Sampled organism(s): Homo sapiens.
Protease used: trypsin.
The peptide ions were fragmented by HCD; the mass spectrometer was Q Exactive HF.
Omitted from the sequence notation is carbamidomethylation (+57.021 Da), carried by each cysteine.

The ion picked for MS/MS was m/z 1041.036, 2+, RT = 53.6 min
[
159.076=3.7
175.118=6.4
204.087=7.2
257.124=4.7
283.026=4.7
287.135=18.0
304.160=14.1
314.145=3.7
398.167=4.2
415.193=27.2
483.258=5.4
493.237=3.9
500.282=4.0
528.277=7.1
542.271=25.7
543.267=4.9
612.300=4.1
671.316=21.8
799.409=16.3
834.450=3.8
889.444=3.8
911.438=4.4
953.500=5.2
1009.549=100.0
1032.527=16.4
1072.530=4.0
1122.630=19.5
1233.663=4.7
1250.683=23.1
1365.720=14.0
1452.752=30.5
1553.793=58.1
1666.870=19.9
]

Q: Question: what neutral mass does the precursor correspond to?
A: In daltons, 2080.057, from (m/z − 1.00728) × 2.

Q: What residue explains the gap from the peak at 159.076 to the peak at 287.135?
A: The distance between the peaks is 128.059, which fits the residue mass of glutamine (Q), 128.059.

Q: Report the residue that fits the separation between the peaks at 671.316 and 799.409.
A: That is a gap of 128.093, so it matches lysine (K) (residue mass 128.095).

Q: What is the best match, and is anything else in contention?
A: TGQQLTSDQLPIKEGYFR
Assignment confidence: 0.99

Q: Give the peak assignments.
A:
m/z 159.076: b_2
m/z 175.118: y_1
m/z 257.124: QQ internal
m/z 287.135: b_3
m/z 314.145: GQQ internal
m/z 398.167: b_4-NH3
m/z 415.193: b_4
m/z 500.282: a_5
m/z 528.277: b_5
m/z 542.271: y_4
m/z 612.300: b_6-NH3
m/z 671.316: y_5
m/z 799.409: y_6
m/z 1009.549: y_8
m/z 1032.527: precursor-NH3(2+)
m/z 1072.530: b_10
m/z 1122.630: y_9
m/z 1233.663: y_10-NH3
m/z 1250.683: y_10
m/z 1365.720: y_11
m/z 1452.752: y_12
m/z 1553.793: y_13
m/z 1666.870: y_14

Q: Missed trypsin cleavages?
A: 1, on the C-terminal side of K13.

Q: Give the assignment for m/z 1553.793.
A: Ion y_13 is the peak at m/z 1553.793: the last 13 residues (TSDQLPIKEGYFR), charge 1+.